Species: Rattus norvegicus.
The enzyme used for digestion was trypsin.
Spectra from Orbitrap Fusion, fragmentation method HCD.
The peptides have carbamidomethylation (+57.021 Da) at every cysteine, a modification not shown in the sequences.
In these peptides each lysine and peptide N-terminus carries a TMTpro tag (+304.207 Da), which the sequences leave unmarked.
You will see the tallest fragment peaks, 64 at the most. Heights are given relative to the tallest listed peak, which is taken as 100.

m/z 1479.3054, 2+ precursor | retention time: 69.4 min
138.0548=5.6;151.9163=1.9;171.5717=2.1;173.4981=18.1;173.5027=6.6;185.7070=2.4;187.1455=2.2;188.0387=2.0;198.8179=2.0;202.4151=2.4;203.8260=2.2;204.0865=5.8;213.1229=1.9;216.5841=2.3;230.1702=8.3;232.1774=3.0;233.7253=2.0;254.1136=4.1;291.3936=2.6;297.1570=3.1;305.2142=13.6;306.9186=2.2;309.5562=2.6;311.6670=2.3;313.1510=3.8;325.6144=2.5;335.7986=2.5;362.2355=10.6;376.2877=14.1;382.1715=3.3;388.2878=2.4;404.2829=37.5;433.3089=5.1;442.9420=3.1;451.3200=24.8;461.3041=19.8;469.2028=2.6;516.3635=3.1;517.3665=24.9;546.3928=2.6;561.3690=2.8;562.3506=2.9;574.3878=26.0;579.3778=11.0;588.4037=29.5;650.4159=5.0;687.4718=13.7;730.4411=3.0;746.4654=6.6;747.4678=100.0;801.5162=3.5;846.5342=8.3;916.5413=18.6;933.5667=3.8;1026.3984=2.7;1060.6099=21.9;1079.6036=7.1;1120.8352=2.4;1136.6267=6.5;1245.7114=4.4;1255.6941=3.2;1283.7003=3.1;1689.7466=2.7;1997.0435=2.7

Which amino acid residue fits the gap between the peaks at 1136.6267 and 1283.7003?
The interval measures 147.0736 and matches phenylalanine (F), residue mass 147.0684.

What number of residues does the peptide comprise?
Residue count: 23.

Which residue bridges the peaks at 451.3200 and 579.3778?
The step is 128.0578; glutamine (Q) has residue mass 128.0586 and matches it.

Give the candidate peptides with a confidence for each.
VIAVNDYGFGTPSSPSQSVPAQK
Est. probability: 0.90

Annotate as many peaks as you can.
297.1570 [PAQ internal], 305.2142 [intact tag], 313.1510 [PSQ internal], 376.2877 [a1], 404.2829 [b1], 433.3089 [y1-H2O], 451.3200 [y1], 517.3665 [b2], 561.3690 [y2-H2O], 562.3506 [y2-NH3], 579.3778 [y2], 588.4037 [b3], 650.4159 [y3], 687.4718 [b4], 730.4411 [y4-NH3], 747.4678 [y4], 801.5162 [b5], 846.5342 [y5], 916.5413 [b6], 933.5667 [y6], 1079.6036 [b7], 1136.6267 [b8], 1245.7114 [y9], 1255.6941 [a9], 1283.7003 [b9]